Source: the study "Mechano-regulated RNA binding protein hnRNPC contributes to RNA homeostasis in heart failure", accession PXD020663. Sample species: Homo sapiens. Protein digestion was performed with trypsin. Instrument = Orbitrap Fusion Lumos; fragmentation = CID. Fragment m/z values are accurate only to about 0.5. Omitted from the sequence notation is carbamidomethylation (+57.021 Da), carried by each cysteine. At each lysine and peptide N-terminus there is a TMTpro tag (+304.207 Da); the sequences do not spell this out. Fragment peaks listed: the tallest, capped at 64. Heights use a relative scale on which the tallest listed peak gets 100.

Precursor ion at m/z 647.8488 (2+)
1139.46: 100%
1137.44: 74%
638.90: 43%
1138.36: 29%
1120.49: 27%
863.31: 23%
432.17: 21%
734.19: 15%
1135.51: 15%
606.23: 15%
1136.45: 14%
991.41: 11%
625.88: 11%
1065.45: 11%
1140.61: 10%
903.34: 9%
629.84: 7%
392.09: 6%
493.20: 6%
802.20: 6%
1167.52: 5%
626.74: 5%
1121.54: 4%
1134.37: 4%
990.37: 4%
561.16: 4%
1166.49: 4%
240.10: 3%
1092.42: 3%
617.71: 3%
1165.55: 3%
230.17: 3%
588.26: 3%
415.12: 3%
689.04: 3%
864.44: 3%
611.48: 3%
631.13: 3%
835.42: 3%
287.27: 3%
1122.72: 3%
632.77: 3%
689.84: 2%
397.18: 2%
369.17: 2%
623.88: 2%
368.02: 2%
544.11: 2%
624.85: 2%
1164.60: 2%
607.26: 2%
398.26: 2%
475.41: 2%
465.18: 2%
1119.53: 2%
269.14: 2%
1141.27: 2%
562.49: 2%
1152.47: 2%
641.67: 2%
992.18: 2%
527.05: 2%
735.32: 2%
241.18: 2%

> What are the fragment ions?
| m/z | ion |
|---|---|
| 392.09 | b(1) |
| 415.12 | y(3)-NH3 |
| 432.17 | y(3) |
| 465.18 | a(2) |
| 493.20 | b(2) |
| 544.11 | y(4)-NH3 |
| 561.16 | y(4) |
| 588.26 | b(3)-H2O |
| 606.23 | b(3) |
| 607.26 | b(3) M+1 |
| 638.90 | prec-H2O(2+) |
| 734.19 | b(4) |
| 735.32 | b(4) M+1 |
| 802.20 | y(6) |
| 835.42 | a(5) |
| 863.31 | b(5) |
| 864.44 | b(5) M+1 |
| 903.34 | y(7) |
| 991.41 | b(6) |
| 1092.42 | a(7) |
| 1120.49 | b(7) |
| 1121.54 | b(7) M+1 |

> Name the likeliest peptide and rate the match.
STIQEQER
ID confidence: 99%
Also possible: none found

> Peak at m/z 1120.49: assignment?
The ion b(7) accounts for m/z 1120.49: the first 7 residues (STIQEQE), charge 1+.

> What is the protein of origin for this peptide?
Isoform 4 of Microtubule-associated protein 4 (MAP4, P27816-4), residues 387 to 394 (other genes whose proteins hold it: 1).

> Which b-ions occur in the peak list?
b1, b2, b3, b4, b5, b6 and b7.

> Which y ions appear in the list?
y3, y4, y6 and y7.